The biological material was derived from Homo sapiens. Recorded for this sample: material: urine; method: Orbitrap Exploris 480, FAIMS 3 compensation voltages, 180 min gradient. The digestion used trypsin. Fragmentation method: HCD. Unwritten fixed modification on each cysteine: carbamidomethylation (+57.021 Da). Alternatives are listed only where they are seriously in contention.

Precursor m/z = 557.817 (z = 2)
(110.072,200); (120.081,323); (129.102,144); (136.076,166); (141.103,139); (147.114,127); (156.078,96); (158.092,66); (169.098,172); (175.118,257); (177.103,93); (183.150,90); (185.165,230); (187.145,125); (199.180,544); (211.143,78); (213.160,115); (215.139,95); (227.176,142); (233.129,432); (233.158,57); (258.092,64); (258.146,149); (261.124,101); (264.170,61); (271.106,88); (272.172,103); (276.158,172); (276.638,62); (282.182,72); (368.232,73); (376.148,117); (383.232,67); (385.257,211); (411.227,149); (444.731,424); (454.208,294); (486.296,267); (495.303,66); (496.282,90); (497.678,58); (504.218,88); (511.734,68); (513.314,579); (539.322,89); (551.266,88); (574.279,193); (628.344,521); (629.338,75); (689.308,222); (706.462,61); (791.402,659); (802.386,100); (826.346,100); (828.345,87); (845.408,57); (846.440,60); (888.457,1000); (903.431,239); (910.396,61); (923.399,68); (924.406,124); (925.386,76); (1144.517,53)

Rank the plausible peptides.
- ILPYDQPLR (confidence 99%)

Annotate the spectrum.
  136.076 immonium Y
  158.092 y_1-NH3
  175.118 y_1
  183.150 int. LP-CO
  199.180 a_2
  211.143 int. LP
  227.176 b_2
  233.129 int. PY-CO
  261.124 int. PY
  368.232 y_3-NH3
  376.148 int. PYD
  385.257 y_3
  444.731 y_7++
  495.303 y_4-H2O
  496.282 y_4-NH3
  513.314 y_4
  628.344 y_5
  791.402 y_6
  888.457 y_7

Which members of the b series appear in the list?
b2.

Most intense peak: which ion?
It is y_7 at m/z 888.457: the last 7 residues (PYDQPLR), charge 1+.

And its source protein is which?
Probable serine carboxypeptidase CPVL (CPVL, Q9H3G5), residues 449 to 457.

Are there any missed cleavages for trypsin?
The peptide contains none.